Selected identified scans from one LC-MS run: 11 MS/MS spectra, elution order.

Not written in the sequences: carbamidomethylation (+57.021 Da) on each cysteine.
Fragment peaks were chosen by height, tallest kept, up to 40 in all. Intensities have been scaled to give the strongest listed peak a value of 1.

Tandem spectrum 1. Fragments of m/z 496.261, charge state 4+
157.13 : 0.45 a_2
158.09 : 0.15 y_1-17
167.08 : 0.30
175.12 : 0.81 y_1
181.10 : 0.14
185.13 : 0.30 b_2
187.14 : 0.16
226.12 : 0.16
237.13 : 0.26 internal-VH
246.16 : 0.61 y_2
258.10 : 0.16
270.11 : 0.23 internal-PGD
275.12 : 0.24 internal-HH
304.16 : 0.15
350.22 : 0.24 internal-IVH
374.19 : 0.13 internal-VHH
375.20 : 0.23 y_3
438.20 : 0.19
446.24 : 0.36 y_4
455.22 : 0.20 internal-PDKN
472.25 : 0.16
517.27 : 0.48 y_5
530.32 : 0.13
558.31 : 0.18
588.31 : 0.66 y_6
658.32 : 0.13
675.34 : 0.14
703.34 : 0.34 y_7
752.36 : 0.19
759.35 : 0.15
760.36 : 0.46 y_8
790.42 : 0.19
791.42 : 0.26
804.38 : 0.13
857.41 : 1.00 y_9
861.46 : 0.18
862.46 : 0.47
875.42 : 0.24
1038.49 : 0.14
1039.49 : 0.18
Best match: LAIVHHPDKNPGDAAAEAR
Confidence: 99%
Protein: DnaJ subfamily C member 7 (MMYC01_206586, A0A175W0K6)
Protein's organism: Madurella mycetomatis

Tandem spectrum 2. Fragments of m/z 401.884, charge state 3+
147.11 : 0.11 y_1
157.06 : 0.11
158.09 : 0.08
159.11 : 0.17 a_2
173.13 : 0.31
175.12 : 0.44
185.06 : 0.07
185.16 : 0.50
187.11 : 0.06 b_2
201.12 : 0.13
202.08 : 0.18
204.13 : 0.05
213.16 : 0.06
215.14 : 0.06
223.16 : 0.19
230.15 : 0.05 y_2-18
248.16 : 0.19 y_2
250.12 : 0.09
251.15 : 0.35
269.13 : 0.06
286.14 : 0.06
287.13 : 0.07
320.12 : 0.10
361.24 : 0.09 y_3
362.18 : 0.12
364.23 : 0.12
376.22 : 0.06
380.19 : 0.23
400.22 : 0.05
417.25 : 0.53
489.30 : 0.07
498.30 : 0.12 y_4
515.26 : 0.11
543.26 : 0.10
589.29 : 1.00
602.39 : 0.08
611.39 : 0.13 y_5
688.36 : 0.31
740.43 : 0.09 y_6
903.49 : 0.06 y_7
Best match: VSNYELHITK
Confidence: 99%
Protein: Probable aspartate--tRNA ligase, cytoplasmic (MMYC01_206512, A0A175VYV2)
Protein's organism: Madurella mycetomatis

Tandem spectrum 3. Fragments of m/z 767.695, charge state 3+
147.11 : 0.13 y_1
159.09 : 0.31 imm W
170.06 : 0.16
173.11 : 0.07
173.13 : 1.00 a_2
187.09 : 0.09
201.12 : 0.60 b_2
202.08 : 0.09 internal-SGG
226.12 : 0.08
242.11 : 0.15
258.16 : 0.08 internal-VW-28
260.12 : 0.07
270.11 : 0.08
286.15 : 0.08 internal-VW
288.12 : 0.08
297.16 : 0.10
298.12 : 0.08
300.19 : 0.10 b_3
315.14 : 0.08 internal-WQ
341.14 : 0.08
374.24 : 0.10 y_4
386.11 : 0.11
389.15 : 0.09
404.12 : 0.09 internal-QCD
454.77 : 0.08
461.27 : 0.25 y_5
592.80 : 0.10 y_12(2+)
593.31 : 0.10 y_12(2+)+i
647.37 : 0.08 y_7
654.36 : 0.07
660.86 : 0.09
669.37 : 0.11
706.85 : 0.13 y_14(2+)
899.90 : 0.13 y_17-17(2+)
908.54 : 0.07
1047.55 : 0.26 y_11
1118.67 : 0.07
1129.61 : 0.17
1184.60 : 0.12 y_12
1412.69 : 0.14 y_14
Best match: TVVWQCDPMHGNTQSVSGGIK
Confidence: 90%
Protein: Phospho-2-dehydro-3-deoxyheptonate aldolase (MMYC01_200240, A0A175WHE6)
Protein's organism: Madurella mycetomatis

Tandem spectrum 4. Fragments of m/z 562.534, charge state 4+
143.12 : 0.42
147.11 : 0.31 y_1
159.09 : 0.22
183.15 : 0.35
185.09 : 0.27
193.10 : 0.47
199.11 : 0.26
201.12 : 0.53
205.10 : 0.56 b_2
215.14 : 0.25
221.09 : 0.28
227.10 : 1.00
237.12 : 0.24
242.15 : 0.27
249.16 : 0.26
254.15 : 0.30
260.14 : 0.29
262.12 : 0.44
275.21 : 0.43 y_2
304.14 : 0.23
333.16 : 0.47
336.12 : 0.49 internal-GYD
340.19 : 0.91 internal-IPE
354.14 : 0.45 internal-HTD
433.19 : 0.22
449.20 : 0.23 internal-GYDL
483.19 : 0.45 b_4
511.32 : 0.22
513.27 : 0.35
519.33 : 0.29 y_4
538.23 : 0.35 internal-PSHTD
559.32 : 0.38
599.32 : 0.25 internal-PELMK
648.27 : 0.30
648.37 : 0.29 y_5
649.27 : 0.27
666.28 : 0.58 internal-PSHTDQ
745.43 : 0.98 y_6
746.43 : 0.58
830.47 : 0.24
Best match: FGYDLQPSHTDQIPELMKK
Confidence: 90%
Protein: Protease PrtS (MMYC01_206481, A0A175W4A0)
Protein's organism: Madurella mycetomatis

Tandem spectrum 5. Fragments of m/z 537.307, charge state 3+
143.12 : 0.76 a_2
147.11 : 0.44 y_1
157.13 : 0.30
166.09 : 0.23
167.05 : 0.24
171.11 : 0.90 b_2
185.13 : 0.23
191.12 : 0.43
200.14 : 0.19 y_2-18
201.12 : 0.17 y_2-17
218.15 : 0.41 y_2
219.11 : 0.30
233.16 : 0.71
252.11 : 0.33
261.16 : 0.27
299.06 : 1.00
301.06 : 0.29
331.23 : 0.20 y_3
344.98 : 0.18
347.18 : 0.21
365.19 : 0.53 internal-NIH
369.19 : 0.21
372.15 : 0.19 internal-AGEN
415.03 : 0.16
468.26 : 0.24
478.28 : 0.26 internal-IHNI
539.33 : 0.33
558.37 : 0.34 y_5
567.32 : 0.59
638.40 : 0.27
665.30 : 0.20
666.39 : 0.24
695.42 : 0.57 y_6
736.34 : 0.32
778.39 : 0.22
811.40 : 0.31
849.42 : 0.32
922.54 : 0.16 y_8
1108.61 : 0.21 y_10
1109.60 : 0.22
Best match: VALFAGENIHNILAK
Confidence: 99%
Protein: Protein phosphatase 2C homolog 2 (MMYC01_210129, A0A175VP19)
Protein's organism: Madurella mycetomatis

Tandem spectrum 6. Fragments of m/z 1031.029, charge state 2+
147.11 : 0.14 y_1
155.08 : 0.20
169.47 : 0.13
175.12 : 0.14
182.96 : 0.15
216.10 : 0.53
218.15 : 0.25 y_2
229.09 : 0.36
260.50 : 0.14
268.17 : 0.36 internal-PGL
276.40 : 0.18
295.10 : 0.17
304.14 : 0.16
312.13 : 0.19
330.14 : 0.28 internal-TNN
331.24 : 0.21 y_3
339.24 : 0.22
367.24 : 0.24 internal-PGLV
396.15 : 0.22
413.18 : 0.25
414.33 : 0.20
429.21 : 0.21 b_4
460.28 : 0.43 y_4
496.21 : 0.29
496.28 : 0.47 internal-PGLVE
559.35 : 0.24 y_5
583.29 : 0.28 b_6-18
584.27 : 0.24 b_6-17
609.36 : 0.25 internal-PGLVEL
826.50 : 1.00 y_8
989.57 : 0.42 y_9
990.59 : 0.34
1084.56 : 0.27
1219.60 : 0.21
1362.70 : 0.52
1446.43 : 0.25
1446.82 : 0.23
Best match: VTNNTAVAADDYPGLVELAK
Confidence: 90%
Protein: Bifunctional purine biosynthetic protein ADE1 (MMYC01_206580, A0A175W0D7)
Protein's organism: Madurella mycetomatis

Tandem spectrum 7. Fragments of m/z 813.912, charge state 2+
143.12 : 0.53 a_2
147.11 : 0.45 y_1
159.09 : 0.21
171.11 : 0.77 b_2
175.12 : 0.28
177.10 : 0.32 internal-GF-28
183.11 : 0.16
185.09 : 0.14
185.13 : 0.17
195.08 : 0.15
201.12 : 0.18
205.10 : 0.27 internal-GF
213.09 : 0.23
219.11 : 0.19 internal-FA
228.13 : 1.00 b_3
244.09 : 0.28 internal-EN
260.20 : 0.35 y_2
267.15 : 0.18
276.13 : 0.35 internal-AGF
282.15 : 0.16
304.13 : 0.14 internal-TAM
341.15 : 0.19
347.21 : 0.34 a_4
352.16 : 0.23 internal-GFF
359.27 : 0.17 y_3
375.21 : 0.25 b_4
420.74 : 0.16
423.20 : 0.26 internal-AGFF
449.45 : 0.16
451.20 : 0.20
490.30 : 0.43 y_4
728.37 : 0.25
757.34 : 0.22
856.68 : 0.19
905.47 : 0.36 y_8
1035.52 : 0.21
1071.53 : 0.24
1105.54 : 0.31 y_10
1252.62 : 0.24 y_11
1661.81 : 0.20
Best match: VAGFFAENETAMVIK
Confidence: 99%
Protein: Mitochondrial import inner membrane translocase subunit TIM44 (MMYC01_201805, A0A175WGP5)
Protein's organism: Madurella mycetomatis

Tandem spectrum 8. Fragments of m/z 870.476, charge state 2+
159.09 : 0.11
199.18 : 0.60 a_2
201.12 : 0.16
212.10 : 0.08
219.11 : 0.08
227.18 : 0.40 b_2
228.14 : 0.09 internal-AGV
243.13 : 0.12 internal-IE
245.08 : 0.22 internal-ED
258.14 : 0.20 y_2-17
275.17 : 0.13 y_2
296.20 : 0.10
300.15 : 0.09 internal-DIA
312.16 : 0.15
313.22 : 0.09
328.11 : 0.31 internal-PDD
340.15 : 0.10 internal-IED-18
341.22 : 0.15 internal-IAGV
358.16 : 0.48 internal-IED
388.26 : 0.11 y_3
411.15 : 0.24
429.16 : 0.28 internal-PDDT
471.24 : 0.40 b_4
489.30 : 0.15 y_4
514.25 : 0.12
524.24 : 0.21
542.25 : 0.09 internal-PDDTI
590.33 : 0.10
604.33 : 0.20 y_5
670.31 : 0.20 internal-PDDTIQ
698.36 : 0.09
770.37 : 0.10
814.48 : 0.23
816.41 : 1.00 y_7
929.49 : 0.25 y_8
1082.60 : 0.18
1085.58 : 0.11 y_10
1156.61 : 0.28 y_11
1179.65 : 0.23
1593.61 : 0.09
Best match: IIEDIAGVIPDDTIQK
Confidence: 99%
Protein: Replication factor C subunit 2 (MMYC01_200514, A0A175WI06)
Protein's organism: Madurella mycetomatis

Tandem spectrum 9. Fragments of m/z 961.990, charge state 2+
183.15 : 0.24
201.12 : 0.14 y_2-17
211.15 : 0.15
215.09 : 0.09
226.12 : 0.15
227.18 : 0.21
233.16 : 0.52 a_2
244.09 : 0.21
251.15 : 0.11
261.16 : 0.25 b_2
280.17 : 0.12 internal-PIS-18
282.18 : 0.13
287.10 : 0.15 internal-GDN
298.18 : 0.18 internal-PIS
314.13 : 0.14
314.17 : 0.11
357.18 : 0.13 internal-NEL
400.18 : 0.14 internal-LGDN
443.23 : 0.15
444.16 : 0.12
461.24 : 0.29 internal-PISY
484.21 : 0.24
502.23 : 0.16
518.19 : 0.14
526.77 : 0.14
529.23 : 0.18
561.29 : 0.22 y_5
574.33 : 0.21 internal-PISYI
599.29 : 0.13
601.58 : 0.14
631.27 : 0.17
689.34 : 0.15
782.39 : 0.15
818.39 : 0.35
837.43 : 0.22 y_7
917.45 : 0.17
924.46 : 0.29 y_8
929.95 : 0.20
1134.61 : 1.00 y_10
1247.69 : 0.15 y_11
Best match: FLGDNELPISYIDEVAK
Confidence: 90%
Protein: Ubiquitin homeostasis protein lub1 (MMYC01_204511, A0A175W6J4)
Protein's organism: Madurella mycetomatis

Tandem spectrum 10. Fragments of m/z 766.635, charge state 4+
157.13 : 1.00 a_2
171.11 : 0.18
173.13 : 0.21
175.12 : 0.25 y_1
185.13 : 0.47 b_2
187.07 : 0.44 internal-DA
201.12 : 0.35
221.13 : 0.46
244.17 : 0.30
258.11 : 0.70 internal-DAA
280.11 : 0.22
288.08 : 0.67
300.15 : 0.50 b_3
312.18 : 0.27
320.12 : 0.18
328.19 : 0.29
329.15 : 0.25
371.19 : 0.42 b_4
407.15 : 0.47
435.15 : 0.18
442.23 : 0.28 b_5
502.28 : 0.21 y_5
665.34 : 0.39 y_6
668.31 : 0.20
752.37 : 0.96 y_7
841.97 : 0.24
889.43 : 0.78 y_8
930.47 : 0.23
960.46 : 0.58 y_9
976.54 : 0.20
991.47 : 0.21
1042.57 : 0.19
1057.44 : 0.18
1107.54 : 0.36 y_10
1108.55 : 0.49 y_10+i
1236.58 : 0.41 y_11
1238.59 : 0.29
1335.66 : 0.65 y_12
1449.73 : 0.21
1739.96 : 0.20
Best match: AIDAAIAGDKEGFENLLVEFAHSYGAQAR
Confidence: 90%
Protein: DUF2252 domain-containing protein (MMYC01_208660, A0A175VU96)
Protein's organism: Madurella mycetomatis

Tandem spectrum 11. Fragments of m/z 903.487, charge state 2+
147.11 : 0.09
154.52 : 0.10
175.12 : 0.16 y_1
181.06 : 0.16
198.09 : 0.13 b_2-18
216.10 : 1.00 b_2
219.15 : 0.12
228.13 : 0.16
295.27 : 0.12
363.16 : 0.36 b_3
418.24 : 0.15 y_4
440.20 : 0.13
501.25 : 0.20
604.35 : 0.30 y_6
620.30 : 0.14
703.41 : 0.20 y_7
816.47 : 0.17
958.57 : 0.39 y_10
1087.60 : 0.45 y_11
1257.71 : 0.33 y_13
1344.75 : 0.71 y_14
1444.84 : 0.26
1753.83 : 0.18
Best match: SQFVSGLEAAIVSVSVGR
Confidence: 99%
Protein: G3BP-like protein (MMYC01_209049, A0A175VQY0)
Protein's organism: Madurella mycetomatis

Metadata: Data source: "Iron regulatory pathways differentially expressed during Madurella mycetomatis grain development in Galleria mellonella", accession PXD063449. Sample organism: Madurella mycetomatis. Sample conditions: strain: MM55; material: mycelia; treatment: iron limitation; time: 7 days; medium: iron-deplete yeast nitrogen base with glucose and glutamine, pH 6.5; extract: SDS lysate, FASP tryptic digest. Enzyme: trypsin. The instrument was Q Exactive, and the fragmentation method was HCD.